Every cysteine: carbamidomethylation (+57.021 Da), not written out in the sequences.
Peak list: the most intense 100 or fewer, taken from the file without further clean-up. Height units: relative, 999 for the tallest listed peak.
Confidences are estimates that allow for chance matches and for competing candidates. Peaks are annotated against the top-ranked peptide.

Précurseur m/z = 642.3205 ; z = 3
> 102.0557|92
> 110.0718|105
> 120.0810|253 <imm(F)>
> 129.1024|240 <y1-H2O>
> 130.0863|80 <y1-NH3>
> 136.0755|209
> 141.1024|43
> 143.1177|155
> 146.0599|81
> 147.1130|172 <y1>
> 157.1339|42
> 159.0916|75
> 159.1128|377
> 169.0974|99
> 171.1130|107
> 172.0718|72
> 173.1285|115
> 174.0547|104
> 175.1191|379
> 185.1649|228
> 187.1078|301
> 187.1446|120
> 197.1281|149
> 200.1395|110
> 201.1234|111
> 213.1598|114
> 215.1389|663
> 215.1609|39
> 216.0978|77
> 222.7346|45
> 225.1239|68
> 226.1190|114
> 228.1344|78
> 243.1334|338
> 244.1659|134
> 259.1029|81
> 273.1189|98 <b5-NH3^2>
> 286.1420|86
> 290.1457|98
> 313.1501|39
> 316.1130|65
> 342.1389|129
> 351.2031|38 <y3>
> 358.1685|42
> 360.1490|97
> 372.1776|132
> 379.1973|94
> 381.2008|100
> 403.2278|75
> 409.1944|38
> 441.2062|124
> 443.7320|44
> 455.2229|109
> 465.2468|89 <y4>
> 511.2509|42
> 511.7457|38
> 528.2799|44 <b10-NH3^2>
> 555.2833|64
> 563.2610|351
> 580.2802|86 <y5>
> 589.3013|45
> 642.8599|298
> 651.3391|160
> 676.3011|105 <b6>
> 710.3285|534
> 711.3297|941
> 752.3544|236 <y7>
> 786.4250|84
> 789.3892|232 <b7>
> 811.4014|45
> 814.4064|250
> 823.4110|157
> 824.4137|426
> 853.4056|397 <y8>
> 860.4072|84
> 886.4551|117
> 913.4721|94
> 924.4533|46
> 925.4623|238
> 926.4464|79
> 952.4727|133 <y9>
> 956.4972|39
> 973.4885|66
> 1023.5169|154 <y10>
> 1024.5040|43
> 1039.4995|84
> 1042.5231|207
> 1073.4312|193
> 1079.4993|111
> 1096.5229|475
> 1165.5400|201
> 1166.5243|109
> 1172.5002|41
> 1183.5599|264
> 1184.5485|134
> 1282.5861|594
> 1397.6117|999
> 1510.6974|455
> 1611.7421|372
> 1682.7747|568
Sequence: FNKDGNLLAVTTADNGFK
How sure: 0.90
Alternatives: -
Molecular formula: C85H133N23O28
Theoretical neutral mass: 1923.9690 Da
Error: -15.2 ppm
Intensity explained: 13%
Bonds covered: 10 of 17
Residues the ladder does not order: F1-N6, T12-A13, G16-F17

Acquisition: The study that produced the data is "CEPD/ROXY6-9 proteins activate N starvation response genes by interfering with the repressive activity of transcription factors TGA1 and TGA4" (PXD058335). Sample from Arabidopsis thaliana. Conditions of this sample: strain: Col-0; material: root; treatment: biotin 150 µM, 1 h; extract: streptavidin pull-down of biotinylated proteins. Proteins were proteolysed with trypsin. These spectra were measured on Q Exactive HF. Where isotope peaks gave a fragment's charge, it was converted to its singly charged m/z.